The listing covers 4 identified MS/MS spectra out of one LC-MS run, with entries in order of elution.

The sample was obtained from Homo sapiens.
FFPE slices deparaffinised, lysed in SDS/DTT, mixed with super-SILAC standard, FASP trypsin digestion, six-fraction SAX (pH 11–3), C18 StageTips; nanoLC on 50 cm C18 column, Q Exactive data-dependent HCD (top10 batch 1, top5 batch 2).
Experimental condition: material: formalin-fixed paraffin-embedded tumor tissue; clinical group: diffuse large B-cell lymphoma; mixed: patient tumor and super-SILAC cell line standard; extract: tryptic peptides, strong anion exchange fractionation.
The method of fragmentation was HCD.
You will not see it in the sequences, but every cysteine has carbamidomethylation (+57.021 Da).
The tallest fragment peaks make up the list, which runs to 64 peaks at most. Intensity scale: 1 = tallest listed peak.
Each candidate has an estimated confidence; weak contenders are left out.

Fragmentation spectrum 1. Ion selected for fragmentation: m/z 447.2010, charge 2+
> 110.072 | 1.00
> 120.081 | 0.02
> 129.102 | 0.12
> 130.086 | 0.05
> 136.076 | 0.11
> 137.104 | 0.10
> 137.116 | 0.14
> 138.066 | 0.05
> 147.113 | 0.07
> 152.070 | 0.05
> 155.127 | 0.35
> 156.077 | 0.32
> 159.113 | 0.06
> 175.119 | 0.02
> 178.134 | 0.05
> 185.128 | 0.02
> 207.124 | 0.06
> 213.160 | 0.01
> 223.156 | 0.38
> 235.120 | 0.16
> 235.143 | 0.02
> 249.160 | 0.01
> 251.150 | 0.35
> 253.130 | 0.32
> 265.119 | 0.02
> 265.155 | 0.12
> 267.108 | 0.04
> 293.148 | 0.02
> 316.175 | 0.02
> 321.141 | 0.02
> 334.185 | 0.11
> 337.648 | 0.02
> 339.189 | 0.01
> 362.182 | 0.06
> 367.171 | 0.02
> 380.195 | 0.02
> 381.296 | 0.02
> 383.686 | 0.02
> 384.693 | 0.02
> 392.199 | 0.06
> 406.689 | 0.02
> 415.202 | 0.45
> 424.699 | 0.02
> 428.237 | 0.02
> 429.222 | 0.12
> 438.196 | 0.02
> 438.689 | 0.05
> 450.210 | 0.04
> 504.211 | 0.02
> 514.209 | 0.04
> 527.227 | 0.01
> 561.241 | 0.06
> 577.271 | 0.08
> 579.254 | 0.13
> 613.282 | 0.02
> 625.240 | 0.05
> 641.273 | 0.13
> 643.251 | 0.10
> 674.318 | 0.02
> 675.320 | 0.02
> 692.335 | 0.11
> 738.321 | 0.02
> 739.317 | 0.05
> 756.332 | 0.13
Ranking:
1) HLEM[Oxidation]NPH [firm]
Calculated monoisotopic mass: 892.3861 Da; Backbone bonds with an ion: 6 of 6
Explained peaks: H immonium 110.072, y1-H2O 138.066, y1 156.077, a2 223.156, y2-H2O 235.120, b2 251.150, y2 253.130, b5++ 321.141, b3-H2O 362.182, y3 367.171, b3 380.195, prec-CH4SO++ 415.202, prec-H2O++ 438.196, prec-NH3++ 438.689, y4-CH4SO 450.210, int(LEM[Oxidation]N) 504.211, y4 514.209, b4 527.227, b5-CH4SO 577.271, y5-CH4SO 579.254, y5-H2O 625.240, b5 641.273, y5 643.251, y6-CH4SO 692.335, b6 738.321, y6-NH3 739.317, y6 756.332

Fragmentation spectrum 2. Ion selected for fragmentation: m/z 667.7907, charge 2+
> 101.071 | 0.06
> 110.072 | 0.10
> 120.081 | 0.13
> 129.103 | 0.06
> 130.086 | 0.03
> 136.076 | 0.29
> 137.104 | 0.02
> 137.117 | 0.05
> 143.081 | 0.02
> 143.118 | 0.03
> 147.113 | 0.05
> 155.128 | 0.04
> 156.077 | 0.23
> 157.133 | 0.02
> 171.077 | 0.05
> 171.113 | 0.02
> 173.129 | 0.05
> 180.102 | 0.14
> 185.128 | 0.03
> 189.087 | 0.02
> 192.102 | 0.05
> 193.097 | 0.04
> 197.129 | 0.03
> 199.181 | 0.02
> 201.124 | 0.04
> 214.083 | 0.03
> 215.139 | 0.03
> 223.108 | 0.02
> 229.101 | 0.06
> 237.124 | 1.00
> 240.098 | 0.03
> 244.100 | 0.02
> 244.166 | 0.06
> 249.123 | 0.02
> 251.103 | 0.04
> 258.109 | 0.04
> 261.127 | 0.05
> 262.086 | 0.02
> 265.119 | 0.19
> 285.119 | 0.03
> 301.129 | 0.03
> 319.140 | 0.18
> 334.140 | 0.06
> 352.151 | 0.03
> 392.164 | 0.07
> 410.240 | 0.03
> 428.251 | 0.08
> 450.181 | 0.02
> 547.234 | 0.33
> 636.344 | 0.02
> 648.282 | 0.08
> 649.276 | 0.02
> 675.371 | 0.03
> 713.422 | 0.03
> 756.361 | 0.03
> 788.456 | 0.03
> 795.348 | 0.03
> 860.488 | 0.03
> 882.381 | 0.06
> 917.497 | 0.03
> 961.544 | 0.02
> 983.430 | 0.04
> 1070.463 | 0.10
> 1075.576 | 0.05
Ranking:
1) TYSTSFTPMYH [firm]
Calculated monoisotopic mass: 1333.5649 Da; Backbone bonds with an ion: 9 of 10
Explained peaks: H immonium 110.072, F immonium 120.081, Y immonium 136.076, y1 156.077, int(ST-H2O) 171.077, int(ST) 189.087, int(YS-CO) 223.108, int(PM) 229.101, a2 237.124, int(FT) 249.123, int(YS) 251.103, b2 265.119, y2-H2O 301.129, y2 319.140, b3-H2O 334.140, b3 352.151, int(PMY) 392.164, y3 450.181, y4 547.234, y5 648.282, y6 795.348, y7 882.381, y8 983.430, y9 1070.463

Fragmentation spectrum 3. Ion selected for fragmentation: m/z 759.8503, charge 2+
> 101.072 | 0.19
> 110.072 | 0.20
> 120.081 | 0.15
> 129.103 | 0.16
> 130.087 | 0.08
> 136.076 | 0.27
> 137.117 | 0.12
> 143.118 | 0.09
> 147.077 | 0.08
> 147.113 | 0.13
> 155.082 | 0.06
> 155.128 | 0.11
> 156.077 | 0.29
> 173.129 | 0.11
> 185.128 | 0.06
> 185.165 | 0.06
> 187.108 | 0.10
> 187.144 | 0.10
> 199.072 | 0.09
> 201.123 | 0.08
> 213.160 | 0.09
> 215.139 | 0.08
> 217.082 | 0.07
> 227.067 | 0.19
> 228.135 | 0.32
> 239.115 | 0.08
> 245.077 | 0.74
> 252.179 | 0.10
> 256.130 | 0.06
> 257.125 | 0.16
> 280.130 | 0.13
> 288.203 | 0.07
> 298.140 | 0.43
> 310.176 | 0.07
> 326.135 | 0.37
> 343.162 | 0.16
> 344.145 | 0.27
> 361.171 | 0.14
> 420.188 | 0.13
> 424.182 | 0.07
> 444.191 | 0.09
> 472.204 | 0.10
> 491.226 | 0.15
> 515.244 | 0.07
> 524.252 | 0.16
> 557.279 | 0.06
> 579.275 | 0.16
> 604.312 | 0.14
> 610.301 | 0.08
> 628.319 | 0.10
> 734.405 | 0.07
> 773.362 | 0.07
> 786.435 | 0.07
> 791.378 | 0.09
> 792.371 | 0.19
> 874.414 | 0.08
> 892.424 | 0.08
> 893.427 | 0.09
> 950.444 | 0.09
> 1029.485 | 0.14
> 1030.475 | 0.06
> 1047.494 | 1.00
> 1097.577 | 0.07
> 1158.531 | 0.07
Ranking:
1) EDVQPGTGMLAYTH [firm]
Calculated monoisotopic mass: 1517.6820 Da; Backbone bonds with an ion: 11 of 13
Explained peaks: Q immonium 101.072, H immonium 110.072, Y immonium 136.076, int(PG) 155.082, y1 156.077, int(LA) 185.128, a2 217.082, b2-H2O 227.067, int(VQ) 228.135, y2-H2O 239.115, b2 245.077, int(PGT) 256.130, y2 257.125, b3-H2O 326.135, int(DVQ) 343.162, b3 344.145, y3 420.188, int(PGTGM) 444.191, b4 472.204, y4 491.226, y10-H2O++ 515.244, y10++ 524.252, int(PGTGML) 557.279, y11-H2O++ 579.275, y5 604.312, y7 792.371, y8 893.427, y9 950.444, y10-H2O 1029.485, y10 1047.494, y11-NH3 1158.531

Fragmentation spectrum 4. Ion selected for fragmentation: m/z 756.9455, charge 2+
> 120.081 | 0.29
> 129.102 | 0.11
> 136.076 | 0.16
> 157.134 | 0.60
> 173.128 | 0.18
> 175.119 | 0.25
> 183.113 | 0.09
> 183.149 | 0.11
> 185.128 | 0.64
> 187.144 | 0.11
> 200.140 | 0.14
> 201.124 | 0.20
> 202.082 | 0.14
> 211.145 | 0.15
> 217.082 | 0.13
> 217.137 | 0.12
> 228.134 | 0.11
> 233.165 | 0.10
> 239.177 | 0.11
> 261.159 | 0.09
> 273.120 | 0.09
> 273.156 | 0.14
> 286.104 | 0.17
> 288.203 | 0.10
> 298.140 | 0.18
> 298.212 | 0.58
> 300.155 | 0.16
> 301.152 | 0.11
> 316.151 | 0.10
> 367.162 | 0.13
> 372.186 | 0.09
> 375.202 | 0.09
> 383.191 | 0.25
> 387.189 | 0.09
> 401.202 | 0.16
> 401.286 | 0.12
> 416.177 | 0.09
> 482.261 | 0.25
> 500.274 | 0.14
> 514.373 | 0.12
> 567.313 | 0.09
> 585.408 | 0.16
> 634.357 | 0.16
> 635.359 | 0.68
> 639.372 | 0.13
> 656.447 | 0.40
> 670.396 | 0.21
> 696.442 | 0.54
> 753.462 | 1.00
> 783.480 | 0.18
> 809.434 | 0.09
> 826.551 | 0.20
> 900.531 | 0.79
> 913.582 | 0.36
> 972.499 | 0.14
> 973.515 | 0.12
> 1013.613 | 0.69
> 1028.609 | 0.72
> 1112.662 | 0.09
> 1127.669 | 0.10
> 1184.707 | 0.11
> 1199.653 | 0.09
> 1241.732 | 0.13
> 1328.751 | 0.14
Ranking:
1) ALSGGVDSAVAALLLR [firm]
Calculated monoisotopic mass: 1511.8671 Da; Backbone bonds with an ion: 13 of 15
Explained peaks: a2 157.134, y1 175.119, b2 185.128, int(SGG) 202.082, y2 288.203, int(ALL) 298.212, int(SGGV) 301.152, y3 401.286, y4 514.373, y5 585.408, y6 656.447, y8 826.551, y9 913.582, y10 1028.609, y11 1127.669, y12 1184.707, y13 1241.732, y14 1328.751